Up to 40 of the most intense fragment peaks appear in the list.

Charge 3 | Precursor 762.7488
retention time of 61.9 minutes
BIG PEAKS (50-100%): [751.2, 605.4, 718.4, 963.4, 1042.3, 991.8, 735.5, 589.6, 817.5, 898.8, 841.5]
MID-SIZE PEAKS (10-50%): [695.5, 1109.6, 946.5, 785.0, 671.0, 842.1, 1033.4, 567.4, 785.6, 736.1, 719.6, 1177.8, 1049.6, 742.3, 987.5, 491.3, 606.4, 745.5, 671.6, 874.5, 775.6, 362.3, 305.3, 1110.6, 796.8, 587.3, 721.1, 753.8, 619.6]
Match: KPGVVTLPSGLQYEVINEGTGK (0.99)
Molecular formula: C102H168N26O33
Monoisotopic mass: 2285.2267 Da
Error: -0.9 ppm
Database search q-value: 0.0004
Measured neutral mass: 2285.225 Da
Residues the ladder does not order: K1-L7, P8-L11, G21-K22
Ion assignments:
y3: 305.3
y4: 362.3
y5: 491.3
y6: 605.4
y7: 718.4
y8: 817.5
y9: 946.5
y10: 1109.6
y11^2: 619.6
y15^2: 796.8
b7: 695.5
b11: 1049.6
b12: 1177.8
b12^2: 589.6
b13^2: 671.0
b14^2: 735.5
b15^2: 785.0
b16^2: 841.5
b17^2: 898.8
b18^2: 963.4
b19^2: 991.8
b20^2: 1042.3
y6-H2O: 587.3
y6 isotope: 606.4
y7 isotope: 719.6
y10 isotope: 1110.6

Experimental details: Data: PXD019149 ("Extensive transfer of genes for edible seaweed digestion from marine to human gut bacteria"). The sample comes from Bacteroides thetaiotaomicron. Experimental condition: strain: 3731. The peptides result from digestion with trypsin. Instrument = LTQ Orbitrap Classic; fragmentation = CID. Low-resolution MS/MS; allow 0.5 m/z on fragment masses.